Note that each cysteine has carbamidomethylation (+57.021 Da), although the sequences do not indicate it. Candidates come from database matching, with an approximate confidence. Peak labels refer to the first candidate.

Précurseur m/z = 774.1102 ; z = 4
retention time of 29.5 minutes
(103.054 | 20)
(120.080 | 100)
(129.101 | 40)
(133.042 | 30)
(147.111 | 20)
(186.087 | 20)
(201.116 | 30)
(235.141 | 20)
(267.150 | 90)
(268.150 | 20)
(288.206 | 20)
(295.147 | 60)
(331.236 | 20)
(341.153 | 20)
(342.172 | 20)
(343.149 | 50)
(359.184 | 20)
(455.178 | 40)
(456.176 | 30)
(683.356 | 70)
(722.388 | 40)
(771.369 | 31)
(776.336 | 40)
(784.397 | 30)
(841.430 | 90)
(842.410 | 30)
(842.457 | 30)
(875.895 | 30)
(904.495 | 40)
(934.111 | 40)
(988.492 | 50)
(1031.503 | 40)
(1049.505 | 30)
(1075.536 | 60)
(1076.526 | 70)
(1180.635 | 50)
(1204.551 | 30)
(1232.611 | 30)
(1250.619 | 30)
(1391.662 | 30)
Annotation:
120.080 imm. F
186.087 internal AN
267.150 a2
288.206 y2
295.147 b2
359.184 y10 3+
455.178 b3
683.356 y6
784.397 y7
841.430 y8
875.895 y16 2+
988.492 y9
1075.536 y10
1204.551 y11
Possible peptides:
1) FFCSLFDANKLSICGEESFGTGSNHIR: 0.90
Modified residues: only the fixed ones
Molecular formula: C135H201N37O43S2
Error: -0.1 ppm
Intensity explained: 45%
Backbone bonds with an ion: 10 of 26
Precursor neutral mass: 3092.412 Da
Residues the ladder does not order: S4-L11, S12-E16, G22-H25, I26-R27

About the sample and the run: Conditions of this sample: organism: Schwanniomyces etchellsii; strain: CECT 11406; material: yeast cells. The peptides result from digestion with trypsin. The measurements were made on TripleTOF 6600+.